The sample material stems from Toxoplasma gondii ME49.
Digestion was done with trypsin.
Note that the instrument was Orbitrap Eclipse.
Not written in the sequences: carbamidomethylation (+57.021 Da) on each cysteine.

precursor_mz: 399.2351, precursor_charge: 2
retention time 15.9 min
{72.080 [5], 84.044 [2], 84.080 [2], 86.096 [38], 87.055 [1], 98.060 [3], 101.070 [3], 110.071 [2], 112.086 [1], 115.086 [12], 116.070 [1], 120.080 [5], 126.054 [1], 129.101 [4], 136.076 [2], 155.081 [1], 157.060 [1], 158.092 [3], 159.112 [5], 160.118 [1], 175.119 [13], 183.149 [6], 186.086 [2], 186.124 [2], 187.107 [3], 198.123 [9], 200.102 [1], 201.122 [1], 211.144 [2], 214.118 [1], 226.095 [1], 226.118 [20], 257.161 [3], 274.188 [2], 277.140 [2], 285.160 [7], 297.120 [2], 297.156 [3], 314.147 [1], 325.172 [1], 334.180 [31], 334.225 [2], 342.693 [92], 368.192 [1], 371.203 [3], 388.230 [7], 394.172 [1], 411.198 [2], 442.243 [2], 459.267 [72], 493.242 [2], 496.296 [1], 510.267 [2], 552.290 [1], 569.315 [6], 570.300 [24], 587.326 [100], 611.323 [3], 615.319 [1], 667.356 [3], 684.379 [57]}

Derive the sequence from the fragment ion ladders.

The precursor m/z of 399.2351 at charge 2+ translates to a neutral mass of 796.456 Da.

y series, C-terminal residue first, counted from water plus a proton (19.018):
y1 175.119: +156.101 = R
y2 274.188: +99.069 = V
y3 388.230: +114.042 = N
y4 459.267: +71.037 = A
y5 587.326: +128.059 = Q
y6 684.379: +97.053 = P
Mass difference, last y ion to MH+: 113.08 = L/I

IPQANVR, calculated mass 796.456 Da, is the peptide that was matched. The masses do not tell L from I, so that choice is not read from the ladders.

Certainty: 99%
Peak identities: imm(V) 72.08; imm(Q-NH3) 84.04; imm(L/I) 86.10; imm(N) 87.06; imm(Q) 101.07; imm(R-NH3) 112.09; y1-NH3 158.09; y1 175.12; a2 183.15; internal AN 186.09; internal NV-CO 186.12; internal PQ-CO 198.12; internal QA 200.10; b2 211.14; internal NV 214.12; internal PQ 226.12; y2-NH3 257.16; y2 274.19; internal PQA 297.16; internal QAN 314.15; y6-NH3²⁺ 334.18; y6²⁺ 342.69; y3-NH3 371.20; y3 388.23; internal PQAN 411.20; y4-NH3 442.24; y4 459.27; internal PQANV 510.27; y5-NH3 570.30; y5 587.33; y6-NH3 667.36; y6 684.38